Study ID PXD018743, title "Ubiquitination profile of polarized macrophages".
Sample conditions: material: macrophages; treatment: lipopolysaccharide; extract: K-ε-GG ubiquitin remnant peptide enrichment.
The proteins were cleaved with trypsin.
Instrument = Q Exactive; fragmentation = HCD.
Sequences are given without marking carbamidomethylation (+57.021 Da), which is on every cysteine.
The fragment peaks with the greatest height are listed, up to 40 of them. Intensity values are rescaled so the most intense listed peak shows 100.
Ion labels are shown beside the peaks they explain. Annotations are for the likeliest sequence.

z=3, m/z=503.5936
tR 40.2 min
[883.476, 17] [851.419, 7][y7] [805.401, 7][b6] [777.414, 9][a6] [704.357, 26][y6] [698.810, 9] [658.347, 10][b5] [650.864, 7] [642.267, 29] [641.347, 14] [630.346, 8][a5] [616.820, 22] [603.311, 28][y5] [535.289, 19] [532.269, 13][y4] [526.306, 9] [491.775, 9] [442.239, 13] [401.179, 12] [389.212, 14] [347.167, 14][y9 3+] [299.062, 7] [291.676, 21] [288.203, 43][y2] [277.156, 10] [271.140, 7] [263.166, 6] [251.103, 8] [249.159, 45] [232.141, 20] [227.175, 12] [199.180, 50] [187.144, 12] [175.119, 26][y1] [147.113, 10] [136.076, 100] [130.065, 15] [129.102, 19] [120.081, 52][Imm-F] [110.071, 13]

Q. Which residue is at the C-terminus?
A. R (arginine).

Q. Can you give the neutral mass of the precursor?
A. 1507.759 Da, obtained as 3 × (m/z − 1.00728).

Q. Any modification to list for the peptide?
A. Yes, specifically a diglycine remnant of ubiquitin on K3.

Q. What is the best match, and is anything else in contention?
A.
#1 RAK(+114.04)GMFTAEDLR (confidence 0.99)